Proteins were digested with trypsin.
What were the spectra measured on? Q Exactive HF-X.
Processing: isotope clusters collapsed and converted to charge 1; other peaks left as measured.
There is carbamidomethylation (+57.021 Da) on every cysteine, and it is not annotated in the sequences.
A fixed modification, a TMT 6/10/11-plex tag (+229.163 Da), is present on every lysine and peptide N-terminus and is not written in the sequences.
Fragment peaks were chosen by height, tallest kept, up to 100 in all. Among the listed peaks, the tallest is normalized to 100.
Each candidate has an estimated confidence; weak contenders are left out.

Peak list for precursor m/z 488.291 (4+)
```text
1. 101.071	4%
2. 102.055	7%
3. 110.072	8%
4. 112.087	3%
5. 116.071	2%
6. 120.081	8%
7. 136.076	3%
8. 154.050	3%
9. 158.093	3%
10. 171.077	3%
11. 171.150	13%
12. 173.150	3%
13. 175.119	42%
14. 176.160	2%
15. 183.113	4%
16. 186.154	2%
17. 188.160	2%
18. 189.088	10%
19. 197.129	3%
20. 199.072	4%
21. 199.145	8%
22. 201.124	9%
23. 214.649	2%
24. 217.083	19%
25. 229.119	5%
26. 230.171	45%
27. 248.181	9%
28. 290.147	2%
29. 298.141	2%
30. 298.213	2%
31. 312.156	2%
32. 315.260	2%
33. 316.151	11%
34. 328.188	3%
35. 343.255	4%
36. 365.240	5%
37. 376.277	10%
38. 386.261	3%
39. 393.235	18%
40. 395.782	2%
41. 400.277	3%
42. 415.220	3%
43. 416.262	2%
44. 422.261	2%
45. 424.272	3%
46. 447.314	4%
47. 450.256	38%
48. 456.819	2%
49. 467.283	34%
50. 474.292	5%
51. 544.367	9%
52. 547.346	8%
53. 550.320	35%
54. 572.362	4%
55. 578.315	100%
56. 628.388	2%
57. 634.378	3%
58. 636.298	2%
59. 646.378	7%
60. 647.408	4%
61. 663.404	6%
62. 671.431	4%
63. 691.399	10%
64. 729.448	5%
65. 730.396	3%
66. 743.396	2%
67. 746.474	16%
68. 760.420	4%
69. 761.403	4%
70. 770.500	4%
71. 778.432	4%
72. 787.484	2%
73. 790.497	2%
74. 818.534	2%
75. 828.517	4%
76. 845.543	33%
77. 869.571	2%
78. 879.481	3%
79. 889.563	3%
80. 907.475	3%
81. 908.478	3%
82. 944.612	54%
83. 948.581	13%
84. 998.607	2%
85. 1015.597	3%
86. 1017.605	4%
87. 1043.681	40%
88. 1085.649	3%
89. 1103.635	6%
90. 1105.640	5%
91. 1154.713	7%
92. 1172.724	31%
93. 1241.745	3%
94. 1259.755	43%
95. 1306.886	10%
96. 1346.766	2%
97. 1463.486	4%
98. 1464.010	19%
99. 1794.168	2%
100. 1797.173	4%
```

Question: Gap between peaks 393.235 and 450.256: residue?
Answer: With a residue mass of 57.021, glycine (G) matches the gap of 57.021.

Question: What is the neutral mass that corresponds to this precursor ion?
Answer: 1949.135 Da, where the mass equals 4 times (m/z − 1.00728).

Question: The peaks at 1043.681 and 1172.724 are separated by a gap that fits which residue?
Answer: The gap amounts to 129.043; the matching residue is glutamate (E) at residue mass 129.043.

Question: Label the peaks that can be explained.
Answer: y1 +R (175.119) | y2 +D (290.147) | y3 +K (647.408) | y4 +V (746.474) | y5 +V (845.543) | y6 +V (944.612) | y7 +V (1043.681) | y8 +E (1172.724) | y9 +S (1259.755) | b1 +Y (393.235) | b2 +G (450.256) | b3 +Q (578.315) | b4 +I (691.399) | b5 +S (778.432) | b6 +E (907.475) | y1-NH3 (158.093) | y4-NH3 (729.448) | y5-NH3 (828.517) | y8-H2O (1154.713) | y9-H2O (1241.745) | b5-H2O (760.420) | b5-NH3 (761.403) | a1 (365.240) | a2 (422.261) | a3 (550.320) | a4 (663.404) | a6 (879.481) | int(VV-CO) (171.150) | int(IS-H2O) (183.113) | int(SE-CO) (189.088) | int(SE-H2O) (199.072) | int(VV) (199.145) | int(IS) (201.124) | int(SE) (217.083) | int(EV) (229.119) | int(SEV-H2O) (298.141) | int(VVV) (298.213) | int(SEV) (316.151) | int(EVV) (328.188) | int(SEVV) (415.220) | int(VKD) (572.362) | int(VVKD) (671.431) | immonium Q (101.071) | immonium E (102.055) | immonium R-NH3 (112.087) | immonium Y (136.076) | tag ion (230.171) | b6 M+1 (908.478)

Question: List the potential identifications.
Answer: YGQISEVVVVKDR 0.99

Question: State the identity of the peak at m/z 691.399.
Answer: At m/z 691.399 the ion is b4, which denotes the first 4 residues (YGQI), charge 1+.

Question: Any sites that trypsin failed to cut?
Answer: Uncut after K11; total 1.

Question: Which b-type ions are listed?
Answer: b1, b2, b3, b4, b5 and b6.